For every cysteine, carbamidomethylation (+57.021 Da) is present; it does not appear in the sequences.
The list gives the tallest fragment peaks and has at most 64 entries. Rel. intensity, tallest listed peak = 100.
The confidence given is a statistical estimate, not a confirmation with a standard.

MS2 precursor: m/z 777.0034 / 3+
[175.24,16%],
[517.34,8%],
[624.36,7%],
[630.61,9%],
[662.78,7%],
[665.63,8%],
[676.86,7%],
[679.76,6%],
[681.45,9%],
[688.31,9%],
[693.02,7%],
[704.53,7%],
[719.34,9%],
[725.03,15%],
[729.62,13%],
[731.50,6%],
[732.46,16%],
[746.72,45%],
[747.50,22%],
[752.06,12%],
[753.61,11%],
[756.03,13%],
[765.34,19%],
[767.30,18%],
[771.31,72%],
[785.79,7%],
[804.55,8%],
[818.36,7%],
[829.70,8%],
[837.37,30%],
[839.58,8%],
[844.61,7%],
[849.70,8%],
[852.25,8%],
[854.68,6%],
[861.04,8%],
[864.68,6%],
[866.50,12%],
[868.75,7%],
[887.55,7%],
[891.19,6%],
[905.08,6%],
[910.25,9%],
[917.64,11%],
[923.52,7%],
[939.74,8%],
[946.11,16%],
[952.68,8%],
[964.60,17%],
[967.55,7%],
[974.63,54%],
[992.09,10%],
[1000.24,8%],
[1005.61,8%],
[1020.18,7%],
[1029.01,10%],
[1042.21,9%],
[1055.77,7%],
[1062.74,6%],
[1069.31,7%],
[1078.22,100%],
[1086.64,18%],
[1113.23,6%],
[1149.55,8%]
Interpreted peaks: 175.24: y1 +R, 624.36: y6, 866.50: y8 +NQ, 665.63: y12^2+, 746.72: y13^2+ +Y, 804.55: y14^2+ +D, 837.37: b9, 732.46: b14^2+, 910.25: b18^2+, 992.09: b19^2+ +Y, 1078.22: b21^2+ +GD, 719.34: b21^3+, 1149.55: y11-NH3, 844.61: b16-H2O^2+, 771.31: precursor-H2O^3+
Best hit: SGGYGGSRDYYGSRNQGGYGDR (very likely)
Modified residues: none
Formula: C96H137N33O36
Theoretical neutral mass: 2327.9904 Da
Explained intensity: 41%
Bonds covered: 8 of 21
From protein: Cold-inducible RNA-binding protein-like (LOC110081132, A0A6J0U042)
Residues: 115-136
Stretches of unproven order: S1-R8, Y11-R14, N15-Q16, G20-D21

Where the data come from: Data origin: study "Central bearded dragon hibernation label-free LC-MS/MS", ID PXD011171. Species: Pogona vitticeps. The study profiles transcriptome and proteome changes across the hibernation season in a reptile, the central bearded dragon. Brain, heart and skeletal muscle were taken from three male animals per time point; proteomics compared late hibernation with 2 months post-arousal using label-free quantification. Digestion: trypsin. Recorded on Orbitrap Fusion Lumos. Fragment tolerance: 0.5 m/z.